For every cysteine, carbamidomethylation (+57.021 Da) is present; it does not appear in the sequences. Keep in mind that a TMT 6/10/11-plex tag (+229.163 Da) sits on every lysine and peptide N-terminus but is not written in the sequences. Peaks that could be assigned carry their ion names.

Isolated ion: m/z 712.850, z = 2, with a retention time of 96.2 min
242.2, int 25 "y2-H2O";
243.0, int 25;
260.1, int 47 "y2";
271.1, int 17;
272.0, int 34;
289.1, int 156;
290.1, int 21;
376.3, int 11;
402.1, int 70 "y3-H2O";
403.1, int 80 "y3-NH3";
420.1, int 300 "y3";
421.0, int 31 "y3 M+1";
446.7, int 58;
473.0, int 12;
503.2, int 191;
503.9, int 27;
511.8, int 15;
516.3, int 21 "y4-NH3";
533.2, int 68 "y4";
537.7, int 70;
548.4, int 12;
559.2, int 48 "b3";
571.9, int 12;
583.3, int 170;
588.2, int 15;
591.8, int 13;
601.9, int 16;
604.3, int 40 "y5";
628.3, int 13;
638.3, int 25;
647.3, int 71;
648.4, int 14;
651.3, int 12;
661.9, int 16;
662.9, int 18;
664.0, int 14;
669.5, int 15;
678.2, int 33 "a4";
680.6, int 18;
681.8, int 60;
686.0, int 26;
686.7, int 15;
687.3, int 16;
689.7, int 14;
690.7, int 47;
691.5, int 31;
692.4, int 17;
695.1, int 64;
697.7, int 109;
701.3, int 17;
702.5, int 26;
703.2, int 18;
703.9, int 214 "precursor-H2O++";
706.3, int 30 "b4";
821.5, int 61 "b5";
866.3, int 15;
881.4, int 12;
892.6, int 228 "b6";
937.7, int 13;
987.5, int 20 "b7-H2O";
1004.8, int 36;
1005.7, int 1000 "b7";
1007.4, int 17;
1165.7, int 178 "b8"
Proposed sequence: EEAFDAICQL (near certain, 99%)
Modified residues: only the fixed ones; Formula: C59[13C]4H98N13[15N]O21S; Intensity explained: 60%; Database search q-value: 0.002; Source protein: Tubulin polymerization-promoting protein family member 3 (TPPP3, Q9BW30); Specificity: one end was not made by the enzyme

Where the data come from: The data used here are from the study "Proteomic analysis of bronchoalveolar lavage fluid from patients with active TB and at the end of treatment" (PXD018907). The sample under study is from Homo sapiens. Conditions of this sample: material: bronchoalveolar lavage fluid supernatant; mixed groups: active TB pretreatment and end of treatment in one TMT set; extract: albumin and IgG depleted, C18 StageTip fractionated peptides; fraction: fraction 2. Digestion of the proteins employed trypsin. Measured on Orbitrap Fusion Lumos (CID). Fragment m/z values are accurate only to about 0.5.